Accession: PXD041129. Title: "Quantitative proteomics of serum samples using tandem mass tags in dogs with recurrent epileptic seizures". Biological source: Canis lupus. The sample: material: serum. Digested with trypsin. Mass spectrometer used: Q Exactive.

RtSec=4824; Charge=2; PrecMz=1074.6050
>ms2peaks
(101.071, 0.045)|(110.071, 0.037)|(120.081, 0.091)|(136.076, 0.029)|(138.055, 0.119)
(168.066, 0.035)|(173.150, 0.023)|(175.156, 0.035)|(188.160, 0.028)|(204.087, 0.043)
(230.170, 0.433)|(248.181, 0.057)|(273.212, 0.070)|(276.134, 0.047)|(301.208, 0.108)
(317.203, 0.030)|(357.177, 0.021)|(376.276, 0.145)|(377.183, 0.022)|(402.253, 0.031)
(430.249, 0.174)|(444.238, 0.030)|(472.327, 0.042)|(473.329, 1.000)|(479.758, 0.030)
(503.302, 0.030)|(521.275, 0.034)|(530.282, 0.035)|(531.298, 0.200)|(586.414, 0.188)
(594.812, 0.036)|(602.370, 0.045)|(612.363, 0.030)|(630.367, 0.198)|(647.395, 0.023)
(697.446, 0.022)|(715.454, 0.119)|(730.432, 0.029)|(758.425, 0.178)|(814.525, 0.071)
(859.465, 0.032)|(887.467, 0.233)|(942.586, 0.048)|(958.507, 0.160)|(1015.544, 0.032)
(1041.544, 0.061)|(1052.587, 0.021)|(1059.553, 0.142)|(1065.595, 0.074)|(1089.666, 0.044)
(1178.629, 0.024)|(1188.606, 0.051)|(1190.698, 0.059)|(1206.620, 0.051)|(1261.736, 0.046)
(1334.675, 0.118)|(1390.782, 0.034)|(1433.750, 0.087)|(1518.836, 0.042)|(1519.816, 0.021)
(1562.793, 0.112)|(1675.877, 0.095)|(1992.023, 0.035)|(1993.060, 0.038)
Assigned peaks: {"376.276": "y1 +K(tmt)", "473.329": "y2 +P", "586.414": "y3 +L", "715.454": "y4 +E", "814.525": "y5 +V", "942.586": "y6 +Q", "1190.698": "y8 +TF", "1261.736": "y9 +A", "1390.782": "y10 +E", "1518.836": "y11 +Q", "301.208": "b1 +(tmt)-A", "430.249": "b2 +E", "531.298": "b3 +T", "630.367": "b4 +V", "758.425": "b5 +Q", "887.467": "b6 +E", "958.507": "b7 +A", "1059.553": "b8 +T", "1206.620": "b9 +F", "1334.675": "b10 +Q", "1433.750": "b11 +V", "1562.793": "b12 +E", "1675.877": "b13 +L", "697.446": "y4-H2O", "1041.544": "b8-H2O", "1188.606": "b9-H2O", "273.212": "a1", "402.253": "a2", "503.302": "a3", "602.370": "a4", "730.432": "a5", "1178.629": "a9", "1065.595": "precursor-H2O++", "276.134": "int. FQ", "357.177": "int. VQE", "377.183": "int. TFQ", "101.071": "Imm-Q", "120.081": "Imm-F", "230.170": "cleaved tag"}
Potential peptides:
1. (tmt)-AETVQEATFQVELPK(tmt) (99%)
PTMs: a TMT 6/10/11-plex tag on the N-terminus and a TMT 6/10/11-plex tag on K15; Molecular formula: C91[13C]8H160N20[15N]2O30; Error: +3.5 ppm; Cleavages seen: 14 of 14; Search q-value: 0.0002; Neutral mass: 2147.195 Da; Order taken from the database: none